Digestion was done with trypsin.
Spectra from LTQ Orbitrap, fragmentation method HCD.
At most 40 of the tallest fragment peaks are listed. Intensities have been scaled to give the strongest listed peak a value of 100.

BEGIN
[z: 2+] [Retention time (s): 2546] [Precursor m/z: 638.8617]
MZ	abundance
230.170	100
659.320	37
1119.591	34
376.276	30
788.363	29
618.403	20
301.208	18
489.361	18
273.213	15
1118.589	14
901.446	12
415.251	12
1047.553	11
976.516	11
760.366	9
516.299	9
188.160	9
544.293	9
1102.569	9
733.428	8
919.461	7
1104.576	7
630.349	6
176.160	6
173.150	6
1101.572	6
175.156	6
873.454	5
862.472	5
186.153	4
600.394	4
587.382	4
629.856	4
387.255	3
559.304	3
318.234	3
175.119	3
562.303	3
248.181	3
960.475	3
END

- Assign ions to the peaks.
  376.276 is y1 +K(tmt), 489.361 is y2 +L, 618.403 is y3 +E, 733.428 is y4 +D, 862.472 is y5 +E, 976.516 is y6 +N, 301.208 is b1 +(tmt)-A, 415.251 is b2 +N, 544.293 is b3 +E, 659.320 is b4 +D, 788.363 is b5 +E, 901.446 is b6 +L, 600.394 is y3-H2O, 273.213 is a1, 387.255 is a2, 516.299 is a3, 760.366 is a5, 873.454 is a6, 629.856 is prec-H2O++, 630.349 is prec-NH3++, 230.170 is tag ion

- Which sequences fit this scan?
  (tmt)-ANEDELK(tmt), probability 0.85; else (tmt)-ANEDEIK(tmt), probability 0.10

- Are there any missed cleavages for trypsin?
  None present.

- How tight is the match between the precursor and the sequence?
  By calculation the m/z is 638.8611, which means an error of +1.0 ppm.

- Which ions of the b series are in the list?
  b1, b2, b3, b4, b5 and b6.

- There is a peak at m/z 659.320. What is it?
  The ion b4 gives the peak at m/z 659.320; it corresponds to the first 4 residues (ANED), charge 1+.